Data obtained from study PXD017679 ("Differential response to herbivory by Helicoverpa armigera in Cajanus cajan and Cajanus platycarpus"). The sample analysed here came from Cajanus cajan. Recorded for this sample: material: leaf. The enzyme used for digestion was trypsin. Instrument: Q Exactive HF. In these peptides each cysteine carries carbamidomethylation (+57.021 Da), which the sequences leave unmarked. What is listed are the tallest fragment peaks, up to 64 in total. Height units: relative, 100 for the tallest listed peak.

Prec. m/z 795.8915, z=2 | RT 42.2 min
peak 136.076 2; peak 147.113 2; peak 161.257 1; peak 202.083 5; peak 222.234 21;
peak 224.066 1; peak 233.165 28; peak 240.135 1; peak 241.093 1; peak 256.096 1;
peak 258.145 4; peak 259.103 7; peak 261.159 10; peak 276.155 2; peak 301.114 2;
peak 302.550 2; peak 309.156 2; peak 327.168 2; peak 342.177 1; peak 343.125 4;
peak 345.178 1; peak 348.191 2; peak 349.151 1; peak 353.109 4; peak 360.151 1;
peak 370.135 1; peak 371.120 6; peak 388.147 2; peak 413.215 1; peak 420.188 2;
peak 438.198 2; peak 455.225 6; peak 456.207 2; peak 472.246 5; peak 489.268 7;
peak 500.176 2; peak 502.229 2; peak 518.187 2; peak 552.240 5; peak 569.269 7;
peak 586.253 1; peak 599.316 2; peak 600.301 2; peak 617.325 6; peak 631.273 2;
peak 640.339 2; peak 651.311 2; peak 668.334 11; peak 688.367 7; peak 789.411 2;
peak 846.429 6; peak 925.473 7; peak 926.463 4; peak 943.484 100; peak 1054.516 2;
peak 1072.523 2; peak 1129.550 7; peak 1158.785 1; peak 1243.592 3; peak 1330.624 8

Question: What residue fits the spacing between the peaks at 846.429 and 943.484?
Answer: Difference 97.055, in line with proline (P) (residue mass 97.053).

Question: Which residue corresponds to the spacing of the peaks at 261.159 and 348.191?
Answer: A difference of 87.032 is observed; it matches serine (S), residue mass 87.032.

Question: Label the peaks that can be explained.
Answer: y1 +K 147.113, y2 +E 276.155, y4 +NV 489.268, y5 +Q 617.325, y6 +A 688.367, y7 +T 789.411, y8 +G 846.429, y9 +P 943.484, y9++ 472.246, y10 +E 1072.523, y11 +G 1129.550, y12 +N 1243.592, y13 +S 1330.624, b2 +FL 261.159, b3 +S 348.191, y2-H2O 258.145, y5-H2O 599.316, y5-NH3 600.301, y9-H2O 925.473, y9-NH3 926.463, y10-H2O 1054.516, b5-NH3 502.229, b6-NH3 631.273, a2 233.165, SN internal 202.083, SNG-H2O internal 241.093, SNG internal 259.103, NGE internal 301.114, PGTA internal 327.168, QNV internal 342.177, SNGE internal 388.147, AQNV internal 413.215, PGTAQ internal 455.225, PGTAQN internal 569.269

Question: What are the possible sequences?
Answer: FLSNGEPGTAQNVEK, 99%

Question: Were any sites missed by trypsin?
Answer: None were missed.